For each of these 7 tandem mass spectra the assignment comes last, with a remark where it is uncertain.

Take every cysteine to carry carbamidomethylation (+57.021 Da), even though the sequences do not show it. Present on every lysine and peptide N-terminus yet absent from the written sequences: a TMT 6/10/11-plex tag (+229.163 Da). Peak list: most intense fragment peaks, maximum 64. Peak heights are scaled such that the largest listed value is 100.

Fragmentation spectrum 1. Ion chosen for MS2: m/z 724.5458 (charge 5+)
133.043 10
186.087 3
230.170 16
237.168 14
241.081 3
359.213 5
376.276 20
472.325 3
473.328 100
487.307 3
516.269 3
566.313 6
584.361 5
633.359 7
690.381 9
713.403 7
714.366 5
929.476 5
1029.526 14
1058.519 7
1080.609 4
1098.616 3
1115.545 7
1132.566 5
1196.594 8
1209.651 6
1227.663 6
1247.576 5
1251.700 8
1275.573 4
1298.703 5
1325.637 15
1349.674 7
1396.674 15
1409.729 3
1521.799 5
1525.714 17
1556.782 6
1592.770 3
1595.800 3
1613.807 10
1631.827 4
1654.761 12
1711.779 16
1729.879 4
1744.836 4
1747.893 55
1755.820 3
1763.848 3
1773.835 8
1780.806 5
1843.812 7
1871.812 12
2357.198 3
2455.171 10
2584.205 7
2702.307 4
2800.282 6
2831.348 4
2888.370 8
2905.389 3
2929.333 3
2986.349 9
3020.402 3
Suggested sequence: ESS[+79.9663]PEKEAEEGCPEKESEEGCPK - more likely than not, 80%; else ES[+79.9663]SPEKEAEEGCPEKESEEGCPK - less likely, 15%
The peaks do not settle the modification site.
Taxon: Homo sapiens
Fragment annotation under the best match: imm C(cam) 133.043, intact tag 230.170, y2++ 237.168, b1+ 359.213, y1+ 376.276, y2+ 473.328, EK internal 487.307, PEK internal 584.361, y3+ 633.359, y4+ 690.381, PEKE internal 713.403, PEKESE internal 929.476, b6-H3PO4+ 1098.616, b6+ 1196.594, b7-H3PO4+ 1227.663, b8-H3PO4+ 1298.703, b7+ 1325.637, b8+ 1396.674, y9+ 1521.799, b9+ 1525.714, b10-H3PO4+ 1556.782, b11-H3PO4+ 1613.807, b10+ 1654.761, b11+ 1711.779, y11-H2O+ 1729.879, y11+ 1747.893, b12-H3PO4+ 1773.835, a12+ 1843.812, b12+ 1871.812, b15-H3PO4+ 2357.198, b15+ 2455.171, b16+ 2584.205, b18-H3PO4+ 2702.307, b18+ 2800.282, b19-H3PO4+ 2831.348, b20-H3PO4+ 2888.370, b19+ 2929.333, b20+ 2986.349

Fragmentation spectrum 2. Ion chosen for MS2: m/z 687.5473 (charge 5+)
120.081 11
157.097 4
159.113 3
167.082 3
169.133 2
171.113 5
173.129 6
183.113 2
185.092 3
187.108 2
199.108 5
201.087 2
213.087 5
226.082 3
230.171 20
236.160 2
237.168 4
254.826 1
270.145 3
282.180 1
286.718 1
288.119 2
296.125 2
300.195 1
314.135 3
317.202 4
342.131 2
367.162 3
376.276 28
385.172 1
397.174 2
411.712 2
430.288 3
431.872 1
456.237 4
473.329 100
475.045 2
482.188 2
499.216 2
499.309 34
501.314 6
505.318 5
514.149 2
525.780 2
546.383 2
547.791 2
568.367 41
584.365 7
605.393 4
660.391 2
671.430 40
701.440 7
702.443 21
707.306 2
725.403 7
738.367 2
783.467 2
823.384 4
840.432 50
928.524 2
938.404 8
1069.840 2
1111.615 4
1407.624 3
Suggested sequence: SLS[+79.9663]PEDAESLSVLSVPSPDTANQEPTPK - highly likely, 90%
Taxon: Homo sapiens | Order not fixed by the main ion series: S3-E5, A7-N22, Q23-E24, P25-T26
Fragment annotation: PS-CO internal 157.097, SV-CO internal 159.113, PS-H2O internal 167.082, PT-CO internal 171.113, PS internal 185.092, SV internal 187.108, PT internal 199.108, AE internal 201.087, PD internal 213.087, intact tag 230.171, y2++ 237.168, AES internal 288.119, PDT-H2O internal 296.125, PDT internal 314.135, b1+ 317.202, PED internal 342.131, y1+ 376.276, PDTA internal 385.172, PSPD internal 397.174, b2+ 430.288, y2+ 473.329, PDTAN internal 499.216, b3-H3PO4+ 499.309, y4+ 671.430, b5-H3PO4+ 725.403, b5+ 823.384, b6-H3PO4+ 840.432, y6+ 928.524, b6+ 938.404, b11-H2O+ 1407.624

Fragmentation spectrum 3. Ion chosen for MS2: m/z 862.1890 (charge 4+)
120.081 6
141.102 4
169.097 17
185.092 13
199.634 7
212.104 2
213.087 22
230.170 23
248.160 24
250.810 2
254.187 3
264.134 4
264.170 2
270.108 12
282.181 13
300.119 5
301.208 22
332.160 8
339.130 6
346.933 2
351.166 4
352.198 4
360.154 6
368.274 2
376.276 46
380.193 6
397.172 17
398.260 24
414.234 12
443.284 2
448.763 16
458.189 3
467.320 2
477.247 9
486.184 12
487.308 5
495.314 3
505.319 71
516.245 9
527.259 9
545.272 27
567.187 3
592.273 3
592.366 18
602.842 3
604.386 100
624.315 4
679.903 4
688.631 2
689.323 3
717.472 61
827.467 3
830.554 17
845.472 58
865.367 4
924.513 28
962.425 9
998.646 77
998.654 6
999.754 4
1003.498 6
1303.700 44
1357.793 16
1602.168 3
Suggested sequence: APPPPSS[+79.9663]PPPGGAPDGSEPSPDFPALLVEK - more likely than not, 65%; else APPPPS[+79.9663]SPPPGGAPDGSEPSPDFPALLVEK - less likely, 20%
The peaks do not settle the modification site.
Taxon: Homo sapiens
Fragment annotation under the best match: imm F 120.081, AP-CO internal 141.102, AP internal 169.097, PS internal 185.092, PGG internal 212.104, PD internal 213.087, intact tag 230.170, PDG internal 270.108, PAL internal 282.181, SPD internal 300.119, b1+ 301.208, PDF internal 360.154, y1+ 376.276, PPGGA internal 380.193, PSPD internal 397.172, b2+ 398.260, a3+ 467.320, PPPGGA internal 477.247, PDGSE internal 486.184, y2-H2O+ 487.308, b3+ 495.314, y2+ 505.319, b4+ 592.366, y3+ 604.386, y4+ 717.472, y5+ 830.554, b7-H3PO4+ 845.472, y7+ 998.646, y10+ 1357.793

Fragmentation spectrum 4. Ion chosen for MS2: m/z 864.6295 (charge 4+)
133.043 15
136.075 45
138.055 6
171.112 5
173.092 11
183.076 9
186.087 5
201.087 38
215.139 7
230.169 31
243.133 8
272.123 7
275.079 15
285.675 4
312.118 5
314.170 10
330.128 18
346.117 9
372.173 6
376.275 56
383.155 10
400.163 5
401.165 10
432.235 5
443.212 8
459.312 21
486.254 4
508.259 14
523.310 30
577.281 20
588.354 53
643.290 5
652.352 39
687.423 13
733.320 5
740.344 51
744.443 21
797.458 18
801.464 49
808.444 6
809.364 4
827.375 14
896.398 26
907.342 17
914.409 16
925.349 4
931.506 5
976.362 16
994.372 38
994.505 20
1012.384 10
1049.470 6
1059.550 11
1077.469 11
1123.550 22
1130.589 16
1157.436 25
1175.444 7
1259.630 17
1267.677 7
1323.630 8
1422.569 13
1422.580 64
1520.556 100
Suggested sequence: YDS[+79.9663]YSSYCNAVAEAEIEAEEGGVEM[+15.9949]K - almost certain, 99%
Taxon: Homo sapiens | Order not fixed by the main ion series: Y1-D2, S3-S5, C8-A10, V11-I16, E17-A18, E20-G21, G22-V23
Fragment annotation: imm C(cam) 133.043, imm Y 136.075, AV internal 171.112, AE-CO internal 173.092, AE-H2O internal 183.076, NA internal 186.087, AE internal 201.087, EI-CO internal 215.139, intact tag 230.169, EI internal 243.133, AEA internal 272.123, CN internal 275.079, EAE-H2O internal 312.118, AEI internal 314.170, EAE internal 330.128, CNA internal 346.117, EIE internal 372.173, y1+ 376.275, AEAE internal 401.165, EAEI internal 443.212, y2-CH4SO+ 459.312, b2+ 508.259, y2+ 523.310, b3-H3PO4+ 577.281, y3-CH4SO+ 588.354, y3+ 652.352, y4-CH4SO+ 687.423, b4-H3PO4+ 740.344, y5-CH4SO+ 744.443, y6-CH4SO+ 801.464, y5+ 808.444, b5-H3PO4+ 827.375, b5-H2O+ 907.342, b6-H3PO4+ 914.409, b5+ 925.349, b6-H2O+ 994.372, y7+ 994.505, b6+ 1012.384, y8-CH4SO+ 1059.550, b7-H3PO4+ 1077.469, y8+ 1123.550, y9-CH4SO+ 1130.589, b7-H2O+ 1157.436, b7+ 1175.444, y10-CH4SO+ 1259.630, y10+ 1323.630, b10-H3PO4+ 1422.580, b10+ 1520.556

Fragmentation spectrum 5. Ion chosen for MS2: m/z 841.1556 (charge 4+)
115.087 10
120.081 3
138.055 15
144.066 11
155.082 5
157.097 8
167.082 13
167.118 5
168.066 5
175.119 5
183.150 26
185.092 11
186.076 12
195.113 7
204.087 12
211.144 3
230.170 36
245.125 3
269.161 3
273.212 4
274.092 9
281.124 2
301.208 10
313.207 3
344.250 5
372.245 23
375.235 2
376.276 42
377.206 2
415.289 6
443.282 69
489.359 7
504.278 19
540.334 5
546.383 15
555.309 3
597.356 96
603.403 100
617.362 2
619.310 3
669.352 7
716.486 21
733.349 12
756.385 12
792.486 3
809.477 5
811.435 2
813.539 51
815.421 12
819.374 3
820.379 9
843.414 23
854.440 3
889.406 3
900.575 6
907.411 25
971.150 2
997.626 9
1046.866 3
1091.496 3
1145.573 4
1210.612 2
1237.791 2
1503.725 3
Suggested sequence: M[+15.9949]QNNSSPSIS[+79.9663]PNTSFTSDGSPSPLGGIK - about even, 55%; else M[+15.9949]QNNSSPSISPNTSFTSDGS[+79.9663]PSPLGGIK - less likely, 25%; else M[+15.9949]QNNSSPSISPNTS[+79.9663]FTSDGSPSPLGGIK - less likely, 5%; else M[+15.9949]QNNSSPSISPNTSFTS[+79.9663]DGSPSPLGGIK - less likely, 5%
The peaks do not settle the modification site.
Taxon: Homo sapiens
Fragment annotation under the best match: imm F 120.081, intact tag 230.170, y1+ 376.276, b1+ 377.206, y2+ 489.359, y3+ 546.383, b3-CH4SO+ 555.309, y4+ 603.403, b3+ 619.310, b4-CH4SO+ 669.352, y5+ 716.486, b4+ 733.349, b5-CH4SO+ 756.385, y6+ 813.539, b5+ 820.379, b6-CH4SO+ 843.414, b6-H2O+ 889.406, y7+ 900.575, b6+ 907.411, y8+ 997.626, b8+ 1091.496

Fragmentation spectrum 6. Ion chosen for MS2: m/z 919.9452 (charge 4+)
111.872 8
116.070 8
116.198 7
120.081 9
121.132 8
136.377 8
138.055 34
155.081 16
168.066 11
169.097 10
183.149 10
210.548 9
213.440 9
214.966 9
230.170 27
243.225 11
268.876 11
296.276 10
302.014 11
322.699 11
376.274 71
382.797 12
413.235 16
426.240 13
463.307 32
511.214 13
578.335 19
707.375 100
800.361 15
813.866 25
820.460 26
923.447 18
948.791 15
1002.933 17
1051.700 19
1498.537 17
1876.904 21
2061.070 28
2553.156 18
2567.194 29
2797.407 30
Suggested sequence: NS[+79.9663]PMAQT[+79.9663]PPCHLPNIPGVTSPGTLIEDSK - less likely, 35%; else NS[+79.9663]PMAQTPPCHLPNIPGVTS[+79.9663]PGTLIEDSK - less likely, 15%
The peaks do not settle the modification site.
Fragment annotation under the best match: intact tag 230.170, y1+ 376.274, b2-H3PO4+ 413.235, y2+ 463.307, b2+ 511.214, y3+ 578.335, y4+ 707.375, y5+ 820.460

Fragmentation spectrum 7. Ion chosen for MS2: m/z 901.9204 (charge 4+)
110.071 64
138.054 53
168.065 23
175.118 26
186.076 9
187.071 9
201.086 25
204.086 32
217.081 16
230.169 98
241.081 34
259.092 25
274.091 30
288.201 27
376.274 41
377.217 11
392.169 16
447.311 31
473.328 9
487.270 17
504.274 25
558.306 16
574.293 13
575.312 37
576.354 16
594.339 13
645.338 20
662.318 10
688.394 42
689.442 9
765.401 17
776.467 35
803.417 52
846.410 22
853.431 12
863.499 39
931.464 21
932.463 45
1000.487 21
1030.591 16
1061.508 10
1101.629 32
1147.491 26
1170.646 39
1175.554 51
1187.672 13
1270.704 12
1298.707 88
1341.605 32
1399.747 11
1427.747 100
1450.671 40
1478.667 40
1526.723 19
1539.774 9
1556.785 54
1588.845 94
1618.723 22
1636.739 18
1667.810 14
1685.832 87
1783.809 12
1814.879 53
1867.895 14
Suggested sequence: QEASTGQS[+79.9663]PEDHASLAPPLS[+79.9663]PDHSSLEAK - highly likely, 90%; else QEASTGQS[+79.9663]PEDHAS[+79.9663]LAPPLSPDHSSLEAK - less likely, 5%
The peaks do not settle the modification site.
Taxon: Homo sapiens | Order not fixed by the main ion series: Q1-E2, T5-Q7, S8-H23
Fragment annotation under the best match: imm H 110.071, intact tag 230.169, y1+ 376.274, y2+ 447.311, b2+ 487.270, b3+ 558.306, y3+ 576.354, b4+ 645.338, y4+ 689.442, y5+ 776.467, y6+ 863.499, b7+ 931.464, b8-H3PO4+ 1000.487, b11-H3PO4+ 1341.605, b12-H3PO4+ 1478.667, y13-H3PO4+ 1588.845, b14-H3PO4+ 1636.739

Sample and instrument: The specimen is from Homo sapiens. The digest was prepared with trypsin. Spectrometer: Q Exactive. Fragment m/z values are singly charged equivalents where a charge could be assigned, and as recorded otherwise.